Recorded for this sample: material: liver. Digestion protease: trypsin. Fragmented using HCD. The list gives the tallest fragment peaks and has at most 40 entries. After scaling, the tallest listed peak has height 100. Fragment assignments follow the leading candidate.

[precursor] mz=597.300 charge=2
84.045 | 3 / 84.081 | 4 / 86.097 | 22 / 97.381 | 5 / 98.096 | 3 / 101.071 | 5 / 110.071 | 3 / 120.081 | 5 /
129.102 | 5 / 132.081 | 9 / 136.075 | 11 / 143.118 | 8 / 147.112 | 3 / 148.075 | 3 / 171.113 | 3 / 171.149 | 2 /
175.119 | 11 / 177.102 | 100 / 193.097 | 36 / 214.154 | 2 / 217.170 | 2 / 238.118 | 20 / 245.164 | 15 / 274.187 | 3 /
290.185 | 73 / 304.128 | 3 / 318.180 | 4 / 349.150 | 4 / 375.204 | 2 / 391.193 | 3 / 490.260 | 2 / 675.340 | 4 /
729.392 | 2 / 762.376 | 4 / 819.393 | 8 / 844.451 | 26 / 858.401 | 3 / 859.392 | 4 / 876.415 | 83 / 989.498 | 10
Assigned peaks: 175.119 -> y(1)+, 391.193 -> y(3)+, 490.260 -> y(4)+, 675.340 -> y(6)+, 762.376 -> y(7)+, 819.393 -> y(8)+, 876.415 -> y(9)+, 989.498 -> y(10)+, 318.180 -> b(2)+, 375.204 -> b(3)+, 858.401 -> y(9)-H2O+, 859.392 -> y(9)-NH3+, 177.102 -> a(1)+, 290.185 -> a(2)+, 143.118 -> int IG-CO, 171.113 -> int IG, 84.045 -> E-H2O immonium, 86.097 -> L/I immonium, 101.071 -> Q immonium, 120.081 -> F immonium
What it could be:
1. [Carbamidomethyl]-FIGGSGQVSER | highly likely
Elemental formula: C50H80N16O18
Calculated monoisotopic mass: 1192.5837 Da
Intensity explained: 69%
Backbone bonds with an ion: 8 of 10
Precursor neutral mass: 1192.585 Da
Residues the ladder does not order: G6-Q7, S9-E10